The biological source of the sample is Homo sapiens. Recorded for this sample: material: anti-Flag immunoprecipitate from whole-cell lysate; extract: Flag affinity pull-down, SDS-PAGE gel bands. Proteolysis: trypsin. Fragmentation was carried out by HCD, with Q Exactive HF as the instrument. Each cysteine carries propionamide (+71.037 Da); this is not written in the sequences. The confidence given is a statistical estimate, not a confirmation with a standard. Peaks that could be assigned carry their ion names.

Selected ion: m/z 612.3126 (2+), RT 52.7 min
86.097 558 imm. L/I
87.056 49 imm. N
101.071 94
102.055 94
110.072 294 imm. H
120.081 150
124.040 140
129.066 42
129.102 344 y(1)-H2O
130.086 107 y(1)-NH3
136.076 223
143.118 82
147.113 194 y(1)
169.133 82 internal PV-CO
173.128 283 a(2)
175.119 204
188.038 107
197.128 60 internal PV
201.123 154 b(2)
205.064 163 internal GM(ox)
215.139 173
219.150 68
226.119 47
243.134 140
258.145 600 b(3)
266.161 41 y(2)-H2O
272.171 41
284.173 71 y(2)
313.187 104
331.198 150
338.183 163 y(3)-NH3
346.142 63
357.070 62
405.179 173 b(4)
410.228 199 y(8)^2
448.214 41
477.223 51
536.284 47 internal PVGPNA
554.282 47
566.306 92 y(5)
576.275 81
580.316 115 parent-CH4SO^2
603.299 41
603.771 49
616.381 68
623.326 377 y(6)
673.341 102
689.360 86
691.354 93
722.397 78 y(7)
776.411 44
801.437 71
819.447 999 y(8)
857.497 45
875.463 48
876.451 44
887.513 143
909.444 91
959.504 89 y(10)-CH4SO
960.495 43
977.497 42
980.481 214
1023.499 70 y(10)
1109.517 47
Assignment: SLGM(ox)PVGPNAHK
Estimated probability: 99%
Modifications: oxidation on M4 | Chemical formula: C52H86N16O16S | Calculated monoisotopic mass: 1222.6128 Da | Mass error: -1.8 ppm | Share of listed intensity explained: 61% | From protein: Splicing factor 3B subunit 2 (SF3B2, Q13435) | Position in protein: 616-627 | Specificity: one end was not made by the enzyme | Order taken from the database: S1-L2, P8-A10